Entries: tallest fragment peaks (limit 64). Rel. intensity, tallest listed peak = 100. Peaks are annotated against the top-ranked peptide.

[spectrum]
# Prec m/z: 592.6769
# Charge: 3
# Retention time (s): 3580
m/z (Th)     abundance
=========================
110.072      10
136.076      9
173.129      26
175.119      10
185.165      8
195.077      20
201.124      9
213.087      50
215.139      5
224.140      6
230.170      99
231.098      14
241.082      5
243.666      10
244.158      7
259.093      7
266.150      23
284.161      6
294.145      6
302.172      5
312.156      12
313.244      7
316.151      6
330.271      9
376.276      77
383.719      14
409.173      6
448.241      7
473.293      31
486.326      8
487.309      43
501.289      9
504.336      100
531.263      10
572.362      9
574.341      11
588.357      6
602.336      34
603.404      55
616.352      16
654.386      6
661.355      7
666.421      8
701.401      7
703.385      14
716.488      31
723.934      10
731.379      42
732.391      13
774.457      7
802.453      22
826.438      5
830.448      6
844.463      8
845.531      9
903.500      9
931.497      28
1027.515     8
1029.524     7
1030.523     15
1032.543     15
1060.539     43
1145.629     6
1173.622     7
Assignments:
376.276 → y1+
504.336 → y2+
603.404 → y3+
716.488 → y4+
845.531 → y5+
666.421 → y7++
723.934 → y8++
231.098 → b2+
802.453 → b5+
931.497 → b6+
1060.539 → b7+
1173.622 → b8+
486.326 → y2-H2O+
487.309 → y2-NH3+
244.158 → y2-NH3++
213.087 → b2-H2O+
312.156 → b3-H2O+
302.172 → a3+
774.457 → a5+
903.500 → a6+
1032.543 → a7+
1145.629 → a8+
173.129 → int(TV-CO)
201.124 → int(TV)
241.082 → int(EE-H2O)
259.093 → int(EE)
316.151 → int(TVD)
473.293 → int(DK[+229.1629])
572.362 → int(VDK[+229.1629])
602.336 → int(DK[+229.1629]E)
616.352 → int(K[+229.1629]EE)
701.401 → int(VDK[+229.1629]E)
731.379 → int(DK[+229.1629]EE)
230.170 → cleaved tag
ID: [+42.0106]-STVDK[+229.1629]EELVQK[+229.1629]
Estimated confidence: very strong, 99%
Elemental formula: C72[13C]8H136N16[15N]2O26
Intensity explained: 75%
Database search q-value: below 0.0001
Protein: 14-3-3 protein zeta (14-3-3zeta, P29310)
Protein positions: 2-12
Taxon: Drosophila melanogaster
Measured neutral mass: 1775.009 Da
Order not shown by the fragments: S1-T2

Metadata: The specimen is from Drosophila melanogaster. Sample conditions: extract: iPOND streptavidin pull-down of EdU-labelled nascent chromatin; multiplexed conditions: EdU pulse and thymidine chase replicates. Peptides were produced with trypsin as the protease. Fragmented using HCD.